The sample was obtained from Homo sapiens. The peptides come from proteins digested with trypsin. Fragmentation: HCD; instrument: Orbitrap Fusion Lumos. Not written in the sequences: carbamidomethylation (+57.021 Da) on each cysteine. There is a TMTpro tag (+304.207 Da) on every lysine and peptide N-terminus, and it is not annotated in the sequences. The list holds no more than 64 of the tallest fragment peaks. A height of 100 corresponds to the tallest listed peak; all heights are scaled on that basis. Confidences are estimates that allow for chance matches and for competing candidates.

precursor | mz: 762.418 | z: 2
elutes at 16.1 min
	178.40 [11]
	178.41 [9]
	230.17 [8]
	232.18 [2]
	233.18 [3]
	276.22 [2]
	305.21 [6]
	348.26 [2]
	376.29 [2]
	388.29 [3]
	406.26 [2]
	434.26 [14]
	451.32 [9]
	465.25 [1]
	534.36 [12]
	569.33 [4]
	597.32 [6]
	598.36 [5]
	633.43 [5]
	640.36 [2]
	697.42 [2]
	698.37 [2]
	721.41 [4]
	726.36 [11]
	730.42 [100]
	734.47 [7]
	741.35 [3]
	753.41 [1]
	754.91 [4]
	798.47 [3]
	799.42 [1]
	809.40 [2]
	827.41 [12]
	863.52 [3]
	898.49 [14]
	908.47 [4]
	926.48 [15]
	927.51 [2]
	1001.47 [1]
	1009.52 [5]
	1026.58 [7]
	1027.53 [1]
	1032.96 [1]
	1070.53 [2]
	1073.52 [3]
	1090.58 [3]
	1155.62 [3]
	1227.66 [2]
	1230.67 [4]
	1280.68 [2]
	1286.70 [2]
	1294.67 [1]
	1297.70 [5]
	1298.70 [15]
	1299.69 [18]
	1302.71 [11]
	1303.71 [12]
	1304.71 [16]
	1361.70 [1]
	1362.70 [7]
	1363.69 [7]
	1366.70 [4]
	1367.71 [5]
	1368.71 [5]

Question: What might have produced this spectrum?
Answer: EYETVM(+15.99)K - secure

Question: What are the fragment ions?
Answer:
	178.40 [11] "unassigned"
	178.41 [9] "unassigned"
	230.17 [8] "unassigned"
	232.18 [2] "unassigned"
	233.18 [3] "unassigned"
	276.22 [2] "unassigned"
	305.21 [6] "tag ion"
	348.26 [2] "unassigned"
	376.29 [2] "unassigned"
	388.29 [3] "unassigned"
	406.26 [2] "a1+"
	434.26 [14] "b1+"
	451.32 [9] "y1+"
	465.25 [1] "unassigned"
	534.36 [12] "y2-CH4SO+"
	569.33 [4] "a2+"
	597.32 [6] "b2+"
	598.36 [5] "y2+"
	633.43 [5] "y3-CH4SO+"
	640.36 [2] "unassigned"
	697.42 [2] "y3+"
	698.37 [2] "a3+"
	721.41 [4] "unassigned"
	726.36 [11] "b3+"
	730.42 [100] "prec-CH4SO++"
	734.47 [7] "y4-CH4SO+"
	741.35 [3] "unassigned"
	753.41 [1] "prec-H2O++"
	754.91 [4] "unassigned"
	798.47 [3] "y4+"
	799.42 [1] "a4+"
	809.40 [2] "b4-H2O+"
	827.41 [12] "b4+"
	863.52 [3] "y5-CH4SO+"
	898.49 [14] "a5+"
	908.47 [4] "b5-H2O+"
	926.48 [15] "b5+"
	927.51 [2] "y5+"
	1001.47 [1] "unassigned"
	1009.52 [5] "b6-CH4SO+"
	1026.58 [7] "y6-CH4SO+"
	1027.53 [1] "unassigned"
	1032.96 [1] "unassigned"
	1070.53 [2] "unassigned"
	1073.52 [3] "b6+"
	1090.58 [3] "y6+"
	1155.62 [3] "unassigned"
	1227.66 [2] "unassigned"
	1230.67 [4] "unassigned"
	1280.68 [2] "unassigned"
	1286.70 [2] "unassigned"
	1294.67 [1] "unassigned"
	1297.70 [5] "unassigned"
	1298.70 [15] "unassigned"
	1299.69 [18] "unassigned"
	1302.71 [11] "unassigned"
	1303.71 [12] "unassigned"
	1304.71 [16] "unassigned"
	1361.70 [1] "unassigned"
	1362.70 [7] "unassigned"
	1363.69 [7] "unassigned"
	1366.70 [4] "unassigned"
	1367.71 [5] "unassigned"
	1368.71 [5] "unassigned"

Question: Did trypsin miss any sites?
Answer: There are none.

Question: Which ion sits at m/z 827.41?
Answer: The signal at m/z 827.41 corresponds to b4+, namely the first 4 residues (EYET), charge 1+.

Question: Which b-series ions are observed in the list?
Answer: b1, b2, b3, b4, b5 and b6.